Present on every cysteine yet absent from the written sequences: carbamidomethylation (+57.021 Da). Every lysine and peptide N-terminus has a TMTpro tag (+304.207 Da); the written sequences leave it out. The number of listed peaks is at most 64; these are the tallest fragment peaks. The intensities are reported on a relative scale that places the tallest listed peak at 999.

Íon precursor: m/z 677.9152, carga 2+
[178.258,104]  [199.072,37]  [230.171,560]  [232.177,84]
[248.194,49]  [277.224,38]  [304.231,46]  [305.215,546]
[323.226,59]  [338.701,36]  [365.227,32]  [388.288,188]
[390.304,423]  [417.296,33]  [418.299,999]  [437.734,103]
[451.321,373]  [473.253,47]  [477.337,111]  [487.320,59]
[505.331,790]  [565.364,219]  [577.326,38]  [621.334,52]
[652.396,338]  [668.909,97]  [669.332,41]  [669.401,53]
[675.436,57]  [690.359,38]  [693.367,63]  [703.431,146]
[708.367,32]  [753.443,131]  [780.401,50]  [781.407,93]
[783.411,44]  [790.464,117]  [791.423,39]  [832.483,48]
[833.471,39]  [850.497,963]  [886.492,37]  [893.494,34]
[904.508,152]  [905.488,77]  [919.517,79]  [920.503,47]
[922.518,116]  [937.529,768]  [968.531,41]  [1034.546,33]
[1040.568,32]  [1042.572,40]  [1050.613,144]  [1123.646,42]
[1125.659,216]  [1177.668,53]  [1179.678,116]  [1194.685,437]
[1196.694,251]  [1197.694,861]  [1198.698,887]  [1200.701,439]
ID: LSPTSNK
How sure: 0.99
Also possible: none
PTMs: only the fixed ones; Formula: C47[13C]14H105N11[15N]4O18; Monoisotopic mass: 1353.8113 Da; Precursor mass error: +3.3 ppm; Matched intensity: 54%; Protein match: Tight junction protein 2 (Tjp2, Q9Z0U1); Residues: 810-816; Species: Mus musculus; Residues whose order the peaks leave open: none
Ion assignments:
[178.258,104][unassigned]  [199.072,37][unassigned]  [230.171,560][unassigned]  [232.177,84][unassigned]
[248.194,49][unassigned]  [277.224,38][unassigned]  [304.231,46][unassigned]  [305.215,546][tag ion]
[323.226,59][unassigned]  [338.701,36][unassigned]  [365.227,32][unassigned]  [388.288,188][unassigned]
[390.304,423][a1]  [417.296,33][unassigned]  [418.299,999][b1]  [437.734,103][unassigned]
[451.321,373][y1]  [473.253,47][unassigned]  [477.337,111][a2]  [487.320,59][b2-H2O]
[505.331,790][b2]  [565.364,219][y2]  [577.326,38][unassigned]  [621.334,52][unassigned]
[652.396,338][y3]  [668.909,97][precursor-H2O++]  [669.332,41][unassigned]  [669.401,53][precursor-NH3++]
[675.436,57][a4]  [690.359,38][unassigned]  [693.367,63][unassigned]  [703.431,146][b4]
[708.367,32][unassigned]  [753.443,131][y4]  [780.401,50][unassigned]  [781.407,93][unassigned]
[783.411,44][unassigned]  [790.464,117][b5]  [791.423,39][unassigned]  [832.483,48][y5-H2O]
[833.471,39][y5-NH3]  [850.497,963][y5]  [886.492,37][b6-H2O]  [893.494,34][unassigned]
[904.508,152][b6]  [905.488,77][unassigned]  [919.517,79][y6-H2O]  [920.503,47][y6-NH3]
[922.518,116][unassigned]  [937.529,768][y6]  [968.531,41][unassigned]  [1034.546,33][unassigned]
[1040.568,32][unassigned]  [1042.572,40][unassigned]  [1050.613,144][unassigned]  [1123.646,42][unassigned]
[1125.659,216][unassigned]  [1177.668,53][unassigned]  [1179.678,116][unassigned]  [1194.685,437][unassigned]
[1196.694,251][unassigned]  [1197.694,861][unassigned]  [1198.698,887][unassigned]  [1200.701,439][unassigned]

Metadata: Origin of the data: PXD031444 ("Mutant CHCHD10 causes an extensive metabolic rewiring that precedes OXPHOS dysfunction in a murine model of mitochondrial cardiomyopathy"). The sample under study is from Mus musculus. Sample details: material: heart. Proteolytic enzyme: trypsin. MS instrument: Orbitrap Fusion Lumos | fragmentation: HCD.